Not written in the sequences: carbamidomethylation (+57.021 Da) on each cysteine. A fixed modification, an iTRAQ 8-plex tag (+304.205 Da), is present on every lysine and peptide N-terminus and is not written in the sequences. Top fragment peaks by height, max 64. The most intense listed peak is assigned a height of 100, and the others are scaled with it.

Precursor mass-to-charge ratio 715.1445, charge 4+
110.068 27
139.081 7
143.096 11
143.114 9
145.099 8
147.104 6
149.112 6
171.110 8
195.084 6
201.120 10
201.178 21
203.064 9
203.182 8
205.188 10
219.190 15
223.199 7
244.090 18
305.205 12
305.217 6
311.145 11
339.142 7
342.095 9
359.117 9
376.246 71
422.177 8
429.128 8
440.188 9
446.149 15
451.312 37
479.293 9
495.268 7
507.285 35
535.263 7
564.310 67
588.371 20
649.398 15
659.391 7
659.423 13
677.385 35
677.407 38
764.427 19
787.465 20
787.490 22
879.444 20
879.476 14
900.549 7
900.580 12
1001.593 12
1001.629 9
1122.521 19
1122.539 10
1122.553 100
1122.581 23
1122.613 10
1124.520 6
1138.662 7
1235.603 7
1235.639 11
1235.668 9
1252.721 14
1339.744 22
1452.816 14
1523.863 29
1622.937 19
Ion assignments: 376.246 = b1; 564.310 = b3; 451.312 = y1; 507.285 = b2; 677.385 = b4; 1523.863 = y13; 1339.744 = y11; 879.444 = b6; 588.371 = y2; 787.465 = y5; 764.427 = b5; 1622.937 = y14; 244.090 = int(DQ); 446.149 = int(SDQD); 649.398 = a4; 1252.721 = y10; 1452.816 = y12; 659.423 = y3; 1001.593 = y7; 1235.639 = b9; 201.120 = int(LS); 1122.539 = b8; 479.293 = a2; 359.117 = int(DQD); 203.064 = int(SD); 1235.668 = y10-NH3; 900.549 = y6; 659.391 = b4-H2O; 339.142 = int(SGGH); 1138.662 = y8
Putative peptide: AMGLSDQDIVALSGGHTLGAAHK
How sure: 99%
Other contenders: -
Elemental formula: C109[13C]14H205N35[15N]2O38S
Error: +3.9 ppm
Share of listed intensity explained: 55%
Bonds covered: 19 of 22
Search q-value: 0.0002
Neutral mass: 2856.549 Da
Order taken from the database: Q7-D8, G19-A20

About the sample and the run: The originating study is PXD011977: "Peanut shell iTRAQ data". Source organism: Arachis hypogaea. The sample: run type: fraction series; material: shell; extract: high-pH reversed-phase peptide fraction; itraq channels: mixed treatment conditions. The peptides come from proteins digested with trypsin. Measured on TripleTOF 5600.